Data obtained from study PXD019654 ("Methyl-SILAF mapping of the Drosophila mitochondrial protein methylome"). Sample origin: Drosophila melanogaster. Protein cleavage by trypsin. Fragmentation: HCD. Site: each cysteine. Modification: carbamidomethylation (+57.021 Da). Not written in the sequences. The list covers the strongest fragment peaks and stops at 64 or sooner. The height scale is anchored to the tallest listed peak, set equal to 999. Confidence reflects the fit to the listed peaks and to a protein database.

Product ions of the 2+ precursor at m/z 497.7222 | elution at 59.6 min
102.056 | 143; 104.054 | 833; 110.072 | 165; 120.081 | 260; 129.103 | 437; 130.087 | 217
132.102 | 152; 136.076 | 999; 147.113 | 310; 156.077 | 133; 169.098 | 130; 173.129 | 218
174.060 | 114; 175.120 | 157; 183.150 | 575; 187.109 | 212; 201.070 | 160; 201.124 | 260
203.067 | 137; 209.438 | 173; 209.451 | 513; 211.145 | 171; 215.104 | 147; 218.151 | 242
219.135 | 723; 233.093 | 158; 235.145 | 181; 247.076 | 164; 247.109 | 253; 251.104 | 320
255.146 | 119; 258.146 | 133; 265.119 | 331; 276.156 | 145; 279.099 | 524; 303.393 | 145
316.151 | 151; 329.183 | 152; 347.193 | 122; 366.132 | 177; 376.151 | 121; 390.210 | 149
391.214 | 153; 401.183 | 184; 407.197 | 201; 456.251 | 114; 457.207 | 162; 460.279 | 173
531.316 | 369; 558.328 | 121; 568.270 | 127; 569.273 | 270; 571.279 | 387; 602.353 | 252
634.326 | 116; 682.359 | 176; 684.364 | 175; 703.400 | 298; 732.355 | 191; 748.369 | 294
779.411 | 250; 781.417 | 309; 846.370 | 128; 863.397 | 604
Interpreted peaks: 102.056 = imm(E); 104.054 = imm(M); 129.103 = y1-18; 130.087 = y1-17; 147.113 = y1; 247.076 = b2; 258.146 = y2-18; 276.156 = y2; 407.197 = y3; 634.326 = y5; 748.369 = y6; 846.370 = y7-17; 863.397 = y7
Match: MDNNLMEK (confidence 99%)
Chemical formula: C39H67N11O15S2
Monoisotopic mass: 993.4260 Da
Mass error: +3.9 ppm
Protein: LD37882p1 (Dmel\CG42496, E1JGR4)
Protein positions: 62-69
Protein's organism: Drosophila melanogaster